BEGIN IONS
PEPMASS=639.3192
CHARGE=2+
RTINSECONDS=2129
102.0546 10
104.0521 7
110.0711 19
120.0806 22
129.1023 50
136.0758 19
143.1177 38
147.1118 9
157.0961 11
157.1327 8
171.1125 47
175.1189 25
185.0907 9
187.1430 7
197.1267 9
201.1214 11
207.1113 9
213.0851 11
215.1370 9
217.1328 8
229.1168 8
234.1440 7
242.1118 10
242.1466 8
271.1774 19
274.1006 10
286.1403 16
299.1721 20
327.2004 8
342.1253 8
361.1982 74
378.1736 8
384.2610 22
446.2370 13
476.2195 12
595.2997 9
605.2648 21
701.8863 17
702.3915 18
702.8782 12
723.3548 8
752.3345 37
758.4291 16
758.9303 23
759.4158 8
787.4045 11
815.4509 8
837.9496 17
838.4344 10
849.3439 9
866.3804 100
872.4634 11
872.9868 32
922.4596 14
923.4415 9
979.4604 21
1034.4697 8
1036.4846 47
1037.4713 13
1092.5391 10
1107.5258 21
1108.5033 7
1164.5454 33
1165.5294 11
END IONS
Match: LGAGINFEDWR
ID confidence: very high
Could also be: none
Monoisotopic mass: 1276.6200 Da
Mass error: +3.0 ppm
Explained intensity: 49%
Cleavages seen: 10 of 10
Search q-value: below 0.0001
From protein: Peptidase C51 domain-containing protein (Amuc_0614, B2UPH4)
Location: 154-164
Organism: Akkermansia muciniphila
Neutral mass: 1276.624 Da
Identified fragments: 102.0546 is immonium E; 120.0806 is immonium F; 143.1177 is a2; 171.1125 is b2; 175.1189 is y1; 242.1466 is b3; 271.1774 is a4; 299.1721 is b4; 361.1982 is y2; 476.2195 is y3; 605.2648 is y4; 752.3345 is y5; 849.3439 is y6-NH3; 866.3804 is y6; 979.4604 is y7; 1036.4846 is y8; 1107.5258 is y9; 1164.5454 is y10

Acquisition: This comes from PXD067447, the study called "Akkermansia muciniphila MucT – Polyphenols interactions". Taxon: Akkermansia muciniphila ATCC BAA-835. Conditions of this sample: strain: MucT (ATCC BAA-835); material: cells; medium: basal medium; treatment: vehicle control; time: 12 h. The protein sample was treated with trypsin for digestion. Fragmentation: HCD; instrument: Orbitrap Exploris 480.